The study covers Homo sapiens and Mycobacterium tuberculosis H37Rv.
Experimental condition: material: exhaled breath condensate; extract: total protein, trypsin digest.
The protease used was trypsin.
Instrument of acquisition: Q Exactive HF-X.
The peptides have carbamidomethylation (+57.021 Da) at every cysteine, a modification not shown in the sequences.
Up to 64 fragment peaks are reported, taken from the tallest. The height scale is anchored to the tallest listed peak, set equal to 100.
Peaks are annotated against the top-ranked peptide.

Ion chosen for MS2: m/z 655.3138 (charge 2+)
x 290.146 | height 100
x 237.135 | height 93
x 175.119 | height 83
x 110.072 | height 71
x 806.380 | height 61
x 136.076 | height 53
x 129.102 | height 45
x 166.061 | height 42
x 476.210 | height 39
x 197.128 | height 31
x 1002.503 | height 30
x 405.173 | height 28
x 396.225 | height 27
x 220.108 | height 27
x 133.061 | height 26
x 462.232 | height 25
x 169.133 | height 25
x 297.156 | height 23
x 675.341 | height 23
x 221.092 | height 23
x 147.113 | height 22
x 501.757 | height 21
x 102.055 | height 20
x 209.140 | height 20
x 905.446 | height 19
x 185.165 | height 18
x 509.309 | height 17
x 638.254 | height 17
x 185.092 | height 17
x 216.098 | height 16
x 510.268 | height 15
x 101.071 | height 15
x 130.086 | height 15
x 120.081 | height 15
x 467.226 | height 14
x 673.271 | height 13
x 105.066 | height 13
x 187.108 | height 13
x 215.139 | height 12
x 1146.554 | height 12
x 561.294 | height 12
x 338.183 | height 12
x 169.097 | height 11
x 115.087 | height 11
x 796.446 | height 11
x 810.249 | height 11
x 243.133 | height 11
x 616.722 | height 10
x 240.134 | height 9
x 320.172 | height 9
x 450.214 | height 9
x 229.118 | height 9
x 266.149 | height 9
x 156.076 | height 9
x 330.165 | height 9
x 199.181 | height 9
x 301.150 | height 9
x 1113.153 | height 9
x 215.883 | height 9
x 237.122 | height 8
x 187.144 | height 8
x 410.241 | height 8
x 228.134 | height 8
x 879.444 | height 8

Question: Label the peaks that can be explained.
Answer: 175.119: y(1); 290.146: y(2); 462.232: y(4); 561.294: y(5); 675.341: y(6); 806.380: y(7); 905.446: y(8); 1002.503: y(9); 501.757: y(9)²⁺; 1146.554: y(11); 221.092: b(2); 405.173: b(4); 136.076: immonium Y

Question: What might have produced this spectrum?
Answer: YGSPVMNVTADR (prob. 0.99)

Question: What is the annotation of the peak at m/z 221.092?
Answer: The ion b(2) accounts for m/z 221.092: the first 2 residues (YG), charge 1+.

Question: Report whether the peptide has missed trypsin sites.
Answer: None present.